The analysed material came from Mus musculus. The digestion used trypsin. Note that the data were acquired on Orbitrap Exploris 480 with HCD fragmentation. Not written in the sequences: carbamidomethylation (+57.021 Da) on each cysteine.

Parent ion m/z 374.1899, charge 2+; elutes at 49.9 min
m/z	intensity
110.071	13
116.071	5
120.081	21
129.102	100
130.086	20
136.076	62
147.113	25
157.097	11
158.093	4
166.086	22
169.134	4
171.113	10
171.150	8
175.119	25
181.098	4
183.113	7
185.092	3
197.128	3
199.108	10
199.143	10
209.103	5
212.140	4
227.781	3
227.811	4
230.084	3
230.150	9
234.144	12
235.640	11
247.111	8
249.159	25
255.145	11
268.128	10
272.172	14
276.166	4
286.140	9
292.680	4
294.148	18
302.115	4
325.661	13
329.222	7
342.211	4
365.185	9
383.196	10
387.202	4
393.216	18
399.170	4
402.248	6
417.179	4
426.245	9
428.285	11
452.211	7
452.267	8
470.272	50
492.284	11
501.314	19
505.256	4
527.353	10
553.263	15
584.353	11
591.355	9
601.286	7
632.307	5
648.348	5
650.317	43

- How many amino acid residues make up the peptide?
  The peptide is 7 residues long.

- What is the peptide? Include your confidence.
  PPTSMSK
Reliability: 99%

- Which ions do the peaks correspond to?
  147.113 is y1, 234.144 is y2, 365.185 is y3, 452.211 is y4, 553.263 is y5, 650.317 is y6, 325.661 is y6(2+), 383.196 is b4, 129.102 is y1-H2O, 130.086 is y1-NH3, 268.128 is y5-H2O(2+), 632.307 is y6-H2O, 286.140 is internal-PTS, 417.179 is internal-PTSM

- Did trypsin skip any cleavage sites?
  No site was missed.